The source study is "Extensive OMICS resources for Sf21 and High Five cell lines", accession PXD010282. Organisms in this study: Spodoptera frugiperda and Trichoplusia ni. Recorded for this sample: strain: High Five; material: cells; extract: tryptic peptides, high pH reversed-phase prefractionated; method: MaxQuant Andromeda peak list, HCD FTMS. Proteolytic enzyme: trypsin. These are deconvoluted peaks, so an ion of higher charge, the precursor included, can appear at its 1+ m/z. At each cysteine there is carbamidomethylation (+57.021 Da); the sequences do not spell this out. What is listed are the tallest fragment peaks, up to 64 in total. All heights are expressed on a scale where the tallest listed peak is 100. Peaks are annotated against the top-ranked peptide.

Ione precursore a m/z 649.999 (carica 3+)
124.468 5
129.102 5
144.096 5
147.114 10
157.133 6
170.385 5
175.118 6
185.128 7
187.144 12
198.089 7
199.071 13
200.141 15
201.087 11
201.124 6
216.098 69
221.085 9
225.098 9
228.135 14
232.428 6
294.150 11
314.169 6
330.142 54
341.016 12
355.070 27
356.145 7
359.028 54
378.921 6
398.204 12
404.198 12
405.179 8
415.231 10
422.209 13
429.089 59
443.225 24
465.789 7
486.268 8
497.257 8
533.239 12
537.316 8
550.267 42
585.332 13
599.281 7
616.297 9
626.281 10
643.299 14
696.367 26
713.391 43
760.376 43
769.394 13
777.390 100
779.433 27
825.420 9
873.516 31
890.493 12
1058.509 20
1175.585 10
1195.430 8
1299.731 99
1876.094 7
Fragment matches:
  129.102 y_1-H2O
  147.114 y_1
  157.133 int IA-CO
  185.128 int IA
  198.089 b_2-H2O
  199.071 b_2-NH3
  200.141 int NI-CO
  201.087 int AE
  201.124 int LS
  216.098 b_2
  228.135 int NI
  294.150 y_2
  330.142 b_3
  404.198 y_3-H2O
  405.179 y_3-NH3
  415.231 a_4
  422.209 y_3
  443.225 b_4
  486.268 y_4-CH4SO
  533.239 y_4-NH3
  550.267 y_4
  626.281 b_6-NH3
  643.299 b_6
  713.391 y_6-CH4SO
  760.376 y_6-NH3
  777.390 y_6
  825.420 b_8-H2O
  890.493 y_7
  1058.509 b_10
  1175.585 y_10-NH3
Proposed peptide: SQNIAELSNTIQVQQM(ox)K
Confidence in the match: almost certain
Modifications: oxidation on M16; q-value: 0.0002; Protein match: Protein lava lamp-like (LOC113508037, A0A7E5X0V2); Species: Trichoplusia ni; Measured neutral mass: 1946.975 Da; Order not fixed by the main ion series: S1-Q2, A5-E6, L7-T10, Q12-V13